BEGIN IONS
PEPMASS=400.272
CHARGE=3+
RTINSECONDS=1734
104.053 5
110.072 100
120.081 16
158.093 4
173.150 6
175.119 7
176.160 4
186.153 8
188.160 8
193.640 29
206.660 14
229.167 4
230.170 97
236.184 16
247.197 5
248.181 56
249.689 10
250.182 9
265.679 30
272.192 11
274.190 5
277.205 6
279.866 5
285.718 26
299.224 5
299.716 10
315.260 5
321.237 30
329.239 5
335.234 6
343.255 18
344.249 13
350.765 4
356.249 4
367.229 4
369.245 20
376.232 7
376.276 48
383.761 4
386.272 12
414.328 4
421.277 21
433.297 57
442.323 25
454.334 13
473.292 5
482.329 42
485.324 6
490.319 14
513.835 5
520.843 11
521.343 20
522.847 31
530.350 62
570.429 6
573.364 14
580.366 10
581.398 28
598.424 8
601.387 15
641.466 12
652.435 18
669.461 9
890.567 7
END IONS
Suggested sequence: (+229.16)-RIVAPGK(+229.16), 0.99
Monoisotopic mass: 1197.7963 Da | Backbone bonds with an ion: 6 of 6
Annotation:
ion	m/z
y1 +K(+229.16)	376.276
y2 +G	433.297
y3 +P	530.350
y3(2+)	265.679
y4 +A	601.387
b1 +(+229.16)-R	386.272
b1(2+)	193.640
b2(2+) +I	250.182
b3 +V	598.424
b3(2+)	299.716
b4 +A	669.461
b4(2+)	335.234
b5(2+) +P	383.761
b2-NH3	482.329
b3-NH3	581.398
b4-NH3	652.435
a3	570.429
a4	641.466
intact tag	230.170

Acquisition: The sample was sourced from Mus musculus. Sample conditions: strain: C57BL/6J; material: heart left ventricle. The digestion used trypsin. Instrument = Q Exactive; fragmentation = HCD.